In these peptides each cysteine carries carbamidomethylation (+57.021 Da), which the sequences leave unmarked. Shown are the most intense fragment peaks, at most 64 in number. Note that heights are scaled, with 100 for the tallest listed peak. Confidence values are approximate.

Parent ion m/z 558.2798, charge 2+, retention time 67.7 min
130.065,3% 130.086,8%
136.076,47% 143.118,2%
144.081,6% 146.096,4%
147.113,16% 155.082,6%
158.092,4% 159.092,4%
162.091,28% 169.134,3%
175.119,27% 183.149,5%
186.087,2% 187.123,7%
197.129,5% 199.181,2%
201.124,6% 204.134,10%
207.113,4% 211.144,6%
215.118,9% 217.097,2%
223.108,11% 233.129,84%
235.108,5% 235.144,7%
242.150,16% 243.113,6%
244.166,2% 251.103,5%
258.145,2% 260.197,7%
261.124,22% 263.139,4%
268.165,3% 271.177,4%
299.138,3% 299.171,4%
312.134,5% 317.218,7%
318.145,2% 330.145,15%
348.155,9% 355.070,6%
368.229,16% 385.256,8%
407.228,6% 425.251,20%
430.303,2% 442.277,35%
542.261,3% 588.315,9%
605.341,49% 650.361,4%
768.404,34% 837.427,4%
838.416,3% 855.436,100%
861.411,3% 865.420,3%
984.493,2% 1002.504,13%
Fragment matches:
| m/z | ion |
|---|---|
| 175.119 | y1+ |
| 385.256 | y3+ |
| 442.277 | y4+ |
| 605.341 | y5+ |
| 768.404 | y6+ |
| 855.436 | y7+ |
| 1002.504 | y8+ |
| 261.124 | b2+ |
| 348.155 | b3+ |
| 158.092 | y1-NH3+ |
| 271.177 | y2-NH3+ |
| 368.229 | y3-NH3+ |
| 425.251 | y4-NH3+ |
| 588.315 | y5-NH3+ |
| 837.427 | y7-H2O+ |
| 838.416 | y7-NH3+ |
| 984.493 | y8-H2O+ |
| 243.113 | b2-H2O+ |
| 330.145 | b3-H2O+ |
| 233.129 | a2+ |
| 155.082 | internal GP |
| 183.149 | internal PL-CO |
| 207.113 | internal FS-CO |
| 211.144 | internal PL |
| 217.097 | internal FS-H2O |
| 223.108 | internal SY-CO |
| 235.108 | internal FS |
| 251.103 | internal SY |
| 268.165 | internal GPL |
| 318.145 | internal YGP |
| 136.076 | imm Y |
Candidate: [Acetyl]-AFSYYGPLR - confident, 99%
Modifications: acetylation on the N-terminus | Formula: C54H74N12O14 | Precursor error: +0.3 ppm | From protein: Serine/arginine-rich splicing factor 7 (SRSF7, Q16629) | Protein positions: 30-38 | Protein's organism: Homo sapiens | Observed mass: 1114.545 Da | Residues whose order the peaks leave open: P7-L8

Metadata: The biological source of the sample is Homo sapiens. Conditions of this sample: clinical group: histologically normal; time: fetal; material: ovary; extract: SDS-PAGE gel protein fractionation; method: gel fractionation, LTQ Orbitrap Velos; fraction: 18. The digesting enzyme was trypsin. The data were collected using HCD fragmentation.